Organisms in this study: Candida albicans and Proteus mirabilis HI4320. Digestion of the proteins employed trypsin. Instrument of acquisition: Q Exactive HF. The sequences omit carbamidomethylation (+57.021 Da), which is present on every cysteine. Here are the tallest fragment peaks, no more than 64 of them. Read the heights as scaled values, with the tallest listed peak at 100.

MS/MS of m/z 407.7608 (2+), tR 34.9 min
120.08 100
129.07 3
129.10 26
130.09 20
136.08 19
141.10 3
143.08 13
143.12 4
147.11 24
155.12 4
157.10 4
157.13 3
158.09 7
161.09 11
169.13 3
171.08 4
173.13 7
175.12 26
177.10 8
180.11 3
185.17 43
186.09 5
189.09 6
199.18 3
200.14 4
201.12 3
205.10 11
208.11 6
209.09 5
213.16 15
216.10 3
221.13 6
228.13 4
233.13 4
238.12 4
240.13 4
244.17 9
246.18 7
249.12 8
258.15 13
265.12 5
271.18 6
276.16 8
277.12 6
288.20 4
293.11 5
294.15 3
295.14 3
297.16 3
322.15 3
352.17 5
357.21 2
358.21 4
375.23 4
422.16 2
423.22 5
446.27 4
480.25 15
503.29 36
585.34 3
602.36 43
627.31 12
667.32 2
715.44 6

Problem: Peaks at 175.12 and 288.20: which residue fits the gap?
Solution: For a gap of 113.08, the match is leucine or isoleucine (L/I), with residue mass 113.08.

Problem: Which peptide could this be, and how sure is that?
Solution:
1. VLVGASIR | 99%

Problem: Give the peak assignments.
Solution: 175.12 y1; 288.20 y2; 375.23 y3; 446.27 y4; 503.29 y5; 602.36 y6; 715.44 y7; 213.16 b2; 158.09 y1-NH3; 271.18 y2-NH3; 358.21 y3-NH3; 585.34 y6-NH3; 185.17 a2; 216.10 int. GAS; 228.13 int. VGA

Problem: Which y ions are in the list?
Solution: y1, y2, y3, y4, y5, y6 and y7.